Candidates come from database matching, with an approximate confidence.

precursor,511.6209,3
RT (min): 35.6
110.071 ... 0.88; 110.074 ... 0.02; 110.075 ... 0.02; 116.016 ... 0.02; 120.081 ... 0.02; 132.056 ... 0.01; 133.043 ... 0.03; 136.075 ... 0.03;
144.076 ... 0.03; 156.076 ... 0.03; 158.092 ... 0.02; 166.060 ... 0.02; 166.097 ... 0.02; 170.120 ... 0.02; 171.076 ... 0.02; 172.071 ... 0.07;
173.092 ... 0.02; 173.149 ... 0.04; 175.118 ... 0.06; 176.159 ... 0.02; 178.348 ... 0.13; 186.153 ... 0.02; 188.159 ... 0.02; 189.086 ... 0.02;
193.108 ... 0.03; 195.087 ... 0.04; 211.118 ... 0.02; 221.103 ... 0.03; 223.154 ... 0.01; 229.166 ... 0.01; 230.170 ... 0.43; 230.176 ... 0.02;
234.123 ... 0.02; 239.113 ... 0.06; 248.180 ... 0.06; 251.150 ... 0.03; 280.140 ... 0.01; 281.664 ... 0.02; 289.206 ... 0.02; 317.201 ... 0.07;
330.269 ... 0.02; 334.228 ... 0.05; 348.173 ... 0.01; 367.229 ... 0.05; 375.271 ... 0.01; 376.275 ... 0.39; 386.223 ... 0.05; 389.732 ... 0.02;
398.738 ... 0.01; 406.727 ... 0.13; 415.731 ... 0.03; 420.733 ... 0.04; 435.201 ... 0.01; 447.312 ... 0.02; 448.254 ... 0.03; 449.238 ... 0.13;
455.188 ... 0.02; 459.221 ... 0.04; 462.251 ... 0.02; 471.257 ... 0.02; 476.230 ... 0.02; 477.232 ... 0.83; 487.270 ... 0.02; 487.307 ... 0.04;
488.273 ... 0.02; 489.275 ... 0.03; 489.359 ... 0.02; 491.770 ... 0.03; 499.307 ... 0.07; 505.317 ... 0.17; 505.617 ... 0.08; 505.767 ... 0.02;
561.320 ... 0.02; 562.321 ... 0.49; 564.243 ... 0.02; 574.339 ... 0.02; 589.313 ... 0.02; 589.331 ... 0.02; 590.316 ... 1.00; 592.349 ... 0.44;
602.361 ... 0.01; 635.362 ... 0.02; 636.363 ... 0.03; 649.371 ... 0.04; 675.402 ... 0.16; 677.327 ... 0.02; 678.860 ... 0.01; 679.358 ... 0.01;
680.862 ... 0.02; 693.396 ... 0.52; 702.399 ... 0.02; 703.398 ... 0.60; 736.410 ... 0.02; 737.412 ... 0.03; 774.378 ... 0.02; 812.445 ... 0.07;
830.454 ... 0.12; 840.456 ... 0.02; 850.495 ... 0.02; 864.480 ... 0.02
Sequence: [TMT6plex]-SC[Carbamidomethyl]LIHTSEK[TMT6plex]
Match probability: 99%
PTMs: a TMT 6/10/11-plex tag on the N-terminus, carbamidomethylation on C2 and a TMT 6/10/11-plex tag on K9 | Formula: C60[13C]8H115N15[15N]2O20S | Monoisotopic mass: 1531.8434 Da | Error: -1.7 ppm | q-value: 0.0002 | Protein: Zinc transporter ZIP6 (SLC39A6, Q13433) | Location: 302-310 | Protein's organism: Homo sapiens | Precursor neutral mass: 1531.841 Da | Order not shown by the fragments: none
Fragment assignments: {"y1 +K[TMT6plex]": 376.275, "y2 +E": 505.317, "y3 +S": 592.349, "y4 +T": 693.396, "y5 +H": 830.454, "y5^2": 415.731, "b1 +[TMT6plex]-S": 317.201, "b2 +C[Carbamidomethyl]": 477.232, "b3 +L": 590.316, "b4 +I": 703.398, "b5 +H": 840.456, "b5^2": 420.733, "b6^2 +T": 471.257, "y2-H2O": 487.307, "y3-H2O": 574.339, "y5-H2O": 812.445, "y5-H2O^2": 406.727, "b2-H2O": 459.221, "b6-H2O^2": 462.251, "b7-H2O^2": 505.767, "a1": 289.206, "a2": 449.238, "a3": 562.321, "a4": 675.402, "precursor-H2O^3": 505.617, "int. TS-H2O": 171.076, "int. TS": 189.086, "int. HT-CO": 211.118, "int. HT-H2O": 221.103, "int. IH-CO": 223.154, "int. HT": 239.113, "int. IH": 251.150, "int. HTSE": 455.188, "immonium H": 110.071, "immonium C(cam)": 133.043, "tag ion": 230.170}

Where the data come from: Organisms in this study: Homo sapiens and Mus musculus. Sample conditions: material: patient-derived xenograft tumor; clinical group: ER-positive breast cancer; fraction: 04. The protein sample was treated with trypsin for digestion. Setup: LTQ Orbitrap, HCD.